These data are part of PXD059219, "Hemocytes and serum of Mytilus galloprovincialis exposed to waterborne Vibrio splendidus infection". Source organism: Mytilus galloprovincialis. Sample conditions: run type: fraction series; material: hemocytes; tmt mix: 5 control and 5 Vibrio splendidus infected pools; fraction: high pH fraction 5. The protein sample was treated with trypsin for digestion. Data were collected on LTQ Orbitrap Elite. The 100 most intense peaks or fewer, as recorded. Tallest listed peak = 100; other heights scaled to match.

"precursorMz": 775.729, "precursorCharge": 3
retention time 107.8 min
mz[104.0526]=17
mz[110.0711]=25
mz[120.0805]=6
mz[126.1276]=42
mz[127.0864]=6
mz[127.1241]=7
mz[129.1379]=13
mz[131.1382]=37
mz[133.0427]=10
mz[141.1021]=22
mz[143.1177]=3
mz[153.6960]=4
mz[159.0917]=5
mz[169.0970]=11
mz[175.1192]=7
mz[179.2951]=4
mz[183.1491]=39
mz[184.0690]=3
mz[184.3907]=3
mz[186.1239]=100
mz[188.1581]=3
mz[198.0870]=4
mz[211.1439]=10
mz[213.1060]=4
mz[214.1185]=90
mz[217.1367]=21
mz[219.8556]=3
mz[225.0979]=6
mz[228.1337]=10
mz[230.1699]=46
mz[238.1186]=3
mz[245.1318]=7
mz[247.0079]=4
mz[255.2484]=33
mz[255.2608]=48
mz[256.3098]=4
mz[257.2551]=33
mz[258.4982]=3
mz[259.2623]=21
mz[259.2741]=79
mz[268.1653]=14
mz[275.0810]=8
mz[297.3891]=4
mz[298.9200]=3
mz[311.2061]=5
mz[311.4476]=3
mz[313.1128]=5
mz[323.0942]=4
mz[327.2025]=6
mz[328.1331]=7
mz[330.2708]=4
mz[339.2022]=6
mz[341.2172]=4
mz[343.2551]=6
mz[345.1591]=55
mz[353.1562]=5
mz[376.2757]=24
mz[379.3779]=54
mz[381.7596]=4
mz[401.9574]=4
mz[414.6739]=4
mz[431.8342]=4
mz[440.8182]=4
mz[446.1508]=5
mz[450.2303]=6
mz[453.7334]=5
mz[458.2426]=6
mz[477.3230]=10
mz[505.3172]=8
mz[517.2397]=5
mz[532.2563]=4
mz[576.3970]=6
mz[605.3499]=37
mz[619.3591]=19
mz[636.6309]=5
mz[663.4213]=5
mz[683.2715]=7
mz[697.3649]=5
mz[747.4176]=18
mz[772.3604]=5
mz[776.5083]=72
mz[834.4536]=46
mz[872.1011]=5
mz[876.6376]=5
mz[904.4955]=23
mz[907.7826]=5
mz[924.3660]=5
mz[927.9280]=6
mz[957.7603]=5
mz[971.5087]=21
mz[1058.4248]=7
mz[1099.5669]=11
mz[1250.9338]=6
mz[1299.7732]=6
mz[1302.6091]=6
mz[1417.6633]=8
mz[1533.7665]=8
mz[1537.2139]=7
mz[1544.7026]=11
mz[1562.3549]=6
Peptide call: NVMLLPIGASDDGAHSQNEK[TMT6plex], very strong
Modifications: a TMT 6/10/11-plex tag on K20 | Calculated monoisotopic mass: 2324.1633 Da | Backbone bonds with an ion: 11 of 19 | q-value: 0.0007 | Taxon: Mytilus galloprovincialis | Measured neutral mass: 2324.165 Da | Order not shown by the fragments: N1-V2, L5-I7, G8-D12, G13-A14
Interpreted peaks: 186.1239 = a2, 214.1185 = b2, 345.1591 = b3, 230.1699 = tag ion, 834.4536 = y5, 126.1276 = reporter, 131.1382 = reporter, 110.0711 = immonium H, 376.2757 = y1, 971.5087 = y6, 619.3591 = y3, 747.4176 = y4, 104.0526 = immonium M, 268.1653 = internal-PIG, 129.1379 = reporter, 1544.7026 = y13, 1099.5669 = y8, 505.3172 = y2, 127.1241 = reporter, 328.1331 = b3-NH3, 339.2022 = internal-PIGA, 458.2426 = b4, 353.1562 = internal-HSQ